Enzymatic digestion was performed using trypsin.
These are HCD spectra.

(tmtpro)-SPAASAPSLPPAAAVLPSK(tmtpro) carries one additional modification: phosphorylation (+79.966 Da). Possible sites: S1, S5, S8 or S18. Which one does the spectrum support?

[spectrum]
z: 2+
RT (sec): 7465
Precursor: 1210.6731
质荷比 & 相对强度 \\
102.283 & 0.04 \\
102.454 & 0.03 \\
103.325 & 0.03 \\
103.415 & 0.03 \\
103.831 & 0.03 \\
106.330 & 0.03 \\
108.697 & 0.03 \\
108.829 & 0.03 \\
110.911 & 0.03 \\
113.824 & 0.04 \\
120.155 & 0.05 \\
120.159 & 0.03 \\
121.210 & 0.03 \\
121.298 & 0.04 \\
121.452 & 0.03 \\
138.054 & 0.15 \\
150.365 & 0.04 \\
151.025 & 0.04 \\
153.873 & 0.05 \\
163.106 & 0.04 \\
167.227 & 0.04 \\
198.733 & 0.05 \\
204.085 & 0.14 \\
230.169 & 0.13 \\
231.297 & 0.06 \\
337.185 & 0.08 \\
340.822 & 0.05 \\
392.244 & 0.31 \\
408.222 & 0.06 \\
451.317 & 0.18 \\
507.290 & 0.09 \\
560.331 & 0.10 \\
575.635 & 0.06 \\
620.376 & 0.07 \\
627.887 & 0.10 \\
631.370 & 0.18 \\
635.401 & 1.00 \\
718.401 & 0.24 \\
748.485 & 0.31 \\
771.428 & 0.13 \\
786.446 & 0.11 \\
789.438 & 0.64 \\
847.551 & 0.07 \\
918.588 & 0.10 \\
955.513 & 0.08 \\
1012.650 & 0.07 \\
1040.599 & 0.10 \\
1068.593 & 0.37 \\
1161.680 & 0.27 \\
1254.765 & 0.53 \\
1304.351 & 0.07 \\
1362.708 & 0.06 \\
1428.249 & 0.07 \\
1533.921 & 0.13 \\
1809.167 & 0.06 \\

Take b5 at 718.401 and b6 at 789.438: this evidence fits S8 and not S5. When tested against b1 at 392.244, b5 at 718.401 and b6 at 789.438, the placement at S8 holds and the placement at S1 does not. The signal assigned to y3 at 635.401, y4 at 748.485 and y10 at 1254.765 is compatible with S8 and not with S18. The site is S8: (tmtpro)-SPAASAPS(ph)LPPAAAVLPSK(tmtpro).

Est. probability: 99%
Fragment matches: 451.32 [y1]; 635.40 [y3]; 748.49 [y4]; 847.55 [y5]; 918.59 [y6]; 1254.77 [y10]; 627.89 [y10++]; 392.24 [b1]; 560.33 [b3]; 631.37 [b4]; 718.40 [b5]; 789.44 [b6]; 1533.92 [y13-H3PO4]; 771.43 [b6-H2O]; 955.51 [b8-H3PO4]; 1068.59 [b9-H3PO4]; 1161.68 [p-H3PO4++]; 337.19 [PPAA internal]; 408.22 [PPAAA internal]; 507.29 [PPAAAV internal]